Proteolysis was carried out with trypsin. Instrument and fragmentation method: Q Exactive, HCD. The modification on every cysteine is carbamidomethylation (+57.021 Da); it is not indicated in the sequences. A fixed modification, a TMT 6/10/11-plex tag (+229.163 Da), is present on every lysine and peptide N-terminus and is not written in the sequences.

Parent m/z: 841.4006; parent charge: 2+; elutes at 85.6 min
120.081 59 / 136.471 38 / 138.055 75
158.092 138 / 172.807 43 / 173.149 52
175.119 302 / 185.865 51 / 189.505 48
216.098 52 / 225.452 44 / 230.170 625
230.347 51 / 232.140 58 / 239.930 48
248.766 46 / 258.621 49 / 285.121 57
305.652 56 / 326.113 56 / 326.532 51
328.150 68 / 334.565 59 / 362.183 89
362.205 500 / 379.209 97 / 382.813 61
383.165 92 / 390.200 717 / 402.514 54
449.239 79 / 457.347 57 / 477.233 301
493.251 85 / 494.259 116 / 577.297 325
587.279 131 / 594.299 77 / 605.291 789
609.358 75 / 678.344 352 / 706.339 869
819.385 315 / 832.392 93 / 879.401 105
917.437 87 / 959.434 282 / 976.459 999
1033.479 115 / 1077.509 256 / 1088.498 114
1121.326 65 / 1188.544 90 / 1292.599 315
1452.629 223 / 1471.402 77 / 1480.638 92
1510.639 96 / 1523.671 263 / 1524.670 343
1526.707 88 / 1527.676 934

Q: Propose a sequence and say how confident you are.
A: {"CSQTPGGGNTNFGR": "99%"}

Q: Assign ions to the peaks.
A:
- imm F, 120.081
- y_1-NH3, 158.092
- y_1, 175.119
- int SQ, 216.098
- cleaved tag, 230.170
- y_2, 232.140
- y_3-NH3, 362.183
- a_1, 362.205
- y_3, 379.209
- int PGGGN, 383.165
- b_1, 390.200
- a_2, 449.239
- b_2, 477.233
- y_4, 493.251
- a_3, 577.297
- b_3-H2O, 587.279
- y_5, 594.299
- b_3, 605.291
- a_4, 678.344
- b_4, 706.339
- parent-H2O++, 832.392
- y_9, 879.401
- b_7, 917.437
- y_10-NH3, 959.434
- y_10, 976.459
- y_11, 1077.509
- b_9, 1088.498
- y_12-NH3, 1188.544
- y_13, 1292.599

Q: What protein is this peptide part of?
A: Collagen alpha-2(V) chain (COL5A2, P05997), residues 96 to 109.

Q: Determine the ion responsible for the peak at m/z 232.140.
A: m/z 232.140 corresponds to y_2, i.e. the last 2 residues (GR), charge 1+.